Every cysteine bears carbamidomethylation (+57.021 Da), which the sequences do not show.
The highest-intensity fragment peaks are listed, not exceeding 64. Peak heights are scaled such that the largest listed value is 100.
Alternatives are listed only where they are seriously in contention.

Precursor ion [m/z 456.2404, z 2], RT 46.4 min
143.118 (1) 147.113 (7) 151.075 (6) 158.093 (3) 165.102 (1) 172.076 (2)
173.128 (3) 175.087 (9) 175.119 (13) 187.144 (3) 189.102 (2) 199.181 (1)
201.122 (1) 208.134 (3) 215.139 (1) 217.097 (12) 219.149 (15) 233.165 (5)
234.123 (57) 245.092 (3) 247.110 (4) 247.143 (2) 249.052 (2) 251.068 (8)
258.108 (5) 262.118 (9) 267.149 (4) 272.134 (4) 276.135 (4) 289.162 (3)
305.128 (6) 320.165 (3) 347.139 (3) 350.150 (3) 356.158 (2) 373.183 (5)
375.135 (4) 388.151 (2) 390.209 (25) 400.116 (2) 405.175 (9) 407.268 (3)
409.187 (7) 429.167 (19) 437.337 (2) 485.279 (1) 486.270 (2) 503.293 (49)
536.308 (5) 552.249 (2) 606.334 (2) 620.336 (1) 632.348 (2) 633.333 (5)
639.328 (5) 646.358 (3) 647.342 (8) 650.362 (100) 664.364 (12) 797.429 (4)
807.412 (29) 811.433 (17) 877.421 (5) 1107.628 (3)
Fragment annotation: {"650.362": "y5", "234.123": "a2", "503.293": "y4", "390.209": "y3", "175.119": "y1", "262.118": "b2", "409.187": "b3", "633.333": "y5-17", "373.183": "y3-17", "272.134": "y2-17", "797.429": "y6", "187.144": "LT-28 internal", "289.162": "y2", "158.093": "y1-17", "245.092": "b2-17", "486.270": "y4-17", "632.348": "y5-18", "215.139": "LT internal", "485.279": "y4-18"}
ID: NFFLTNR
P(correct): 0.99
Mods: none | Formula: C42H62N12O11 | Calculated monoisotopic mass: 910.4661 Da | Share of listed intensity explained: 54% | Protein: Calpain-2 catalytic subunit (CAPN2, P17655) | Position in protein: 451-457 | Species: Homo sapiens | Measured neutral mass: 910.466 Da | Order taken from the database: none
Likely co-fragmented peptide: VFQEFIK/2 at m/z 455.76, with y1 147.113, b2 247.143, y3 407.268, y4 536.308, y5 664.364, y6 811.433

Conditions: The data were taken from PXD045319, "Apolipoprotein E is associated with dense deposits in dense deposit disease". Sample origin: Homo sapiens. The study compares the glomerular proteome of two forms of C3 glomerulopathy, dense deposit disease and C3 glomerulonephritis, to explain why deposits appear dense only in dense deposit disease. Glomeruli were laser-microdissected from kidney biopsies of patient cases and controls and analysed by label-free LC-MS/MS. Recorded for this sample: material: laser-microdissected glomeruli (FFPE kidney biopsy); clinical group: C3 glomerulonephritis. Digested with trypsin.